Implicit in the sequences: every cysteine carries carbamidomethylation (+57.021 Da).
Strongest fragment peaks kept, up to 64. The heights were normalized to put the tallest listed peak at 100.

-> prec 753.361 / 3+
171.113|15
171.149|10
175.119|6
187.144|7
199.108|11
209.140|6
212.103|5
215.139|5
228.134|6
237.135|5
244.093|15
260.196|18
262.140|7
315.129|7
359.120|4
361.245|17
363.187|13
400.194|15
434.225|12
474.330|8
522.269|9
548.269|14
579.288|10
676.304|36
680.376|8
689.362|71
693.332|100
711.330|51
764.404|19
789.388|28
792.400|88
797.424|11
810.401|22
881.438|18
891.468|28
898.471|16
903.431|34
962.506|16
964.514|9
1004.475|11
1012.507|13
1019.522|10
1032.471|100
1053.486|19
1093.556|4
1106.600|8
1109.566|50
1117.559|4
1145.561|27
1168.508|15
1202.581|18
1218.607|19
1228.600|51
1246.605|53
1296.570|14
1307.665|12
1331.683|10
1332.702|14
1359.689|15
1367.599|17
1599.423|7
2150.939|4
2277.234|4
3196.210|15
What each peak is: [(693.33, "b7"), (792.40, "b8"), (711.33, "y6"), (676.30, "b7-NH3"), (891.47, "b9"), (810.40, "y7"), (764.40, "a8"), (1053.49, "y10"), (881.44, "y8"), (1367.60, "y14"), (962.51, "b10"), (244.09, "int GAD"), (1168.51, "y11"), (548.27, "y5"), (1296.57, "y13"), (363.19, "y3"), (434.23, "y4"), (1019.52, "b11"), (579.29, "b6"), (522.27, "b5"), (262.14, "y2"), (315.13, "int AGAD"), (209.14, "a2"), (228.13, "int VAG"), (237.14, "b2"), (359.12, "int ADGN[+0.9840]")]
Call: HVGDLGNVVAGADGN[+0.9840]AVYNATDK (confidence 0.98)
Modifications: deamidation on N15; Calculated mass: 2257.0611 Da; Backbone bonds with an ion: 17 of 22; Stretches of unproven order: H1-V2, G3-L5, G14-N15, D22-K23

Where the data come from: The material is from Schistosoma mansoni. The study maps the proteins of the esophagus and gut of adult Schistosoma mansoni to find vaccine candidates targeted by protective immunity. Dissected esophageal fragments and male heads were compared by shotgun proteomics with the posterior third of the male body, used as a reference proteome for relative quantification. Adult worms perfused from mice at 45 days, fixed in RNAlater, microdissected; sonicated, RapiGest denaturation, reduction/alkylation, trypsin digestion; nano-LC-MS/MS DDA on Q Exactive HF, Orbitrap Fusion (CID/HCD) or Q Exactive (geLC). The sample: material: esophageal fragment; time: adult, 45 days after mouse infection. The digesting enzyme was trypsin.